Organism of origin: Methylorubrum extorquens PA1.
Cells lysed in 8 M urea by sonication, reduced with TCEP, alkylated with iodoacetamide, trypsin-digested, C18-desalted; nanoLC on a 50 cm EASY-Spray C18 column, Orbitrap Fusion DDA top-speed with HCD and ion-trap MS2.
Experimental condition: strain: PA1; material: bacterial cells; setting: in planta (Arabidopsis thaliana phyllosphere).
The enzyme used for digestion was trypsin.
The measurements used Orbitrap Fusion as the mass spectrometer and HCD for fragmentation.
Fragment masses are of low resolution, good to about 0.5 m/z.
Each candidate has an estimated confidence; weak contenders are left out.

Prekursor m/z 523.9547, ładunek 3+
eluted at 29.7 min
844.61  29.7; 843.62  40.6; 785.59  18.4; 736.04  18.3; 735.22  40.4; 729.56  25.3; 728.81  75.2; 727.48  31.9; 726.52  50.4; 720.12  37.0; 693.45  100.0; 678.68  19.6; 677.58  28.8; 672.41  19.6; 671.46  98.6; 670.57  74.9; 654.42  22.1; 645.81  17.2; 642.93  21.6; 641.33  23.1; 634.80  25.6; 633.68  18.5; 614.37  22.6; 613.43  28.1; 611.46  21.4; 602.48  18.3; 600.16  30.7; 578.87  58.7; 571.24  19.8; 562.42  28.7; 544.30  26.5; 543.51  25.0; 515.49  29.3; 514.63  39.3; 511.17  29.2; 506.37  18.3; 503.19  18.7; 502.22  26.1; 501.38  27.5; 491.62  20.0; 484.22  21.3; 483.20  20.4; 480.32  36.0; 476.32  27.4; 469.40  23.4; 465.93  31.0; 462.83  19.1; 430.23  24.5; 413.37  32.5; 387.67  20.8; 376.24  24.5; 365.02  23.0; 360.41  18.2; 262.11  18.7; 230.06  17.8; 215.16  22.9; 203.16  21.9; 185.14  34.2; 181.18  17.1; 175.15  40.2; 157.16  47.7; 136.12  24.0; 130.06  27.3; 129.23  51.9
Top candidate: IATQAFLVDKGNHR 0.99
Modified residues: none | Formula: C69H112N22O20 | Monoisotopic mass: 1568.8423 Da | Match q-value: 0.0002 | Order taken from the database: F6-L7, G11-H13
Assignments:
y1	175.15
y4	483.20
y5	611.46
y6	726.52
y7++	413.37
y9++	543.51
y10++	578.87
y11++	642.93
y12++	693.45
y13++	728.81
b2	185.14
b9++	480.32
b10++	544.30
a2 or y1-H2O	157.16